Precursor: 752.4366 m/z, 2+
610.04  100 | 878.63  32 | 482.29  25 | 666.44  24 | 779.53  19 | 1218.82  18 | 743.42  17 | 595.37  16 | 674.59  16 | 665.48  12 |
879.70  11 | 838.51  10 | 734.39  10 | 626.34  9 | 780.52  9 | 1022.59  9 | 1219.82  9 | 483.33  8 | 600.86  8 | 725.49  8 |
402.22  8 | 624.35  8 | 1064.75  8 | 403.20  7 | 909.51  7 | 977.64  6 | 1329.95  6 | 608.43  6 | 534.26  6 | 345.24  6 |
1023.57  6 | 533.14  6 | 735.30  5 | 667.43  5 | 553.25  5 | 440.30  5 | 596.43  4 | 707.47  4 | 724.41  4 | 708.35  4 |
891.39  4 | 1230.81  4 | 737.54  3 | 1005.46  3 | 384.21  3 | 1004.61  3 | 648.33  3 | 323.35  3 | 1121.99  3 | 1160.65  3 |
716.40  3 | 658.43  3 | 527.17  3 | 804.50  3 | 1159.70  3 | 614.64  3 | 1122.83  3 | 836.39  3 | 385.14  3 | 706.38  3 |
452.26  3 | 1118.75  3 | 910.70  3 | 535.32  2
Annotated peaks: y3+ +AVR (345.24), y4+ +H (482.29), y5+ +L (595.37), y6+ +A (666.44), y7+ +L (779.53), y8+ +V (878.63), y9+ +V (977.64), y10+ +S (1064.75), y12+ +PG (1218.82), y12++ (610.04), y13++ +E (674.59), b5+ (440.30), b6+ +S (527.17), b7+ +V (626.34), b8+ +V (725.49), b9+ +L (838.51), b10+ +A (909.51), b11+ +L (1022.59), b12+ +H (1159.70), b13+ +A (1230.81), y6-H2O+ (648.33), y12-H2O++ (600.86), b7-H2O+ (608.43), b8-H2O+ (707.47), b11-H2O+ (1004.61), b14++ or y13-H2O++ (665.48), prec-H2O++ (743.42), y4+ isotope (483.33), y5+ isotope (596.43), y6+ isotope (667.43), y7+ isotope (780.52), y8+ isotope (879.70), b10+ isotope (910.70), b11+ isotope (1023.57), y12+ isotope (1219.82)
Top candidate: GVEPGSVVLALHAVR, very high, 99%
Modified residues: none; Calculated mass: 1502.8569 Da; Precursor mass error: +1.2 ppm; Share of listed intensity explained: 78%; Neutral mass: 1502.859 Da; Order not shown by the fragments: G1-V2, P4-G5, V14-R15

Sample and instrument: organism=Cutibacterium granulosum DSM 20700. Digestion: trypsin. Data were collected with CID fragmentation on Orbitrap Fusion Lumos. Low-resolution MS/MS; allow 0.5 m/z on fragment masses.